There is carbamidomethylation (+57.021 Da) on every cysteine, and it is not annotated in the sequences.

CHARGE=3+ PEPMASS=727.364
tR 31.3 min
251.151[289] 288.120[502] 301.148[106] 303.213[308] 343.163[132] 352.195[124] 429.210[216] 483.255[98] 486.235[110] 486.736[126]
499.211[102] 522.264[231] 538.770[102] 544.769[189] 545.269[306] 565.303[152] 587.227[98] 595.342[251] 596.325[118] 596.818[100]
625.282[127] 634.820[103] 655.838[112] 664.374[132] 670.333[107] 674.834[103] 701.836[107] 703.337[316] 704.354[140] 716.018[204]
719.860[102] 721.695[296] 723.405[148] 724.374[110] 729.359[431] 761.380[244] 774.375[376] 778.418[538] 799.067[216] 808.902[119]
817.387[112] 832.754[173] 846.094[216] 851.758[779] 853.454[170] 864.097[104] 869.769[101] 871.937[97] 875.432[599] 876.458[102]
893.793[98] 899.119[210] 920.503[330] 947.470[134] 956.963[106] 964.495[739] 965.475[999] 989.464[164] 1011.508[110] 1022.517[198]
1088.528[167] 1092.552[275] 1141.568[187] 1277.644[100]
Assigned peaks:
mz,ion
965.475,y16 2+
964.495,y7
875.432,b8
778.418,y6
774.375,b7
703.337,b6
303.213,y2
721.695,precursor-NH3 3+
251.151,b2
1092.552,y8
761.380,y6-NH3
522.264,b5-H2O
429.210,b8-H2O 2+
544.769,b10 2+
1088.528,b10
989.464,b9
565.303,y4
947.470,y7-NH3
343.163,b6-H2O 2+
664.374,y5
486.736,b9-H2O 2+ M+1
352.195,b3
596.325,y9 2+
486.235,b9-H2O 2+
701.836,b12 2+
956.963,y16-NH3 2+
Proposed peptide: HLTSTYATNVQWNVFDKR
Conf.: 0.99
Mods: none; Explained intensity: 51%; Bond coverage: 12 of 17

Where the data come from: The sample is from Flavobacterium sp. F52. Sample details: strain: DSM2064 (UW101); material: whole cells; medium: minimal A medium with xyloglucan. Digestion was done with trypsin. Acquisition instrument: Orbitrap Fusion.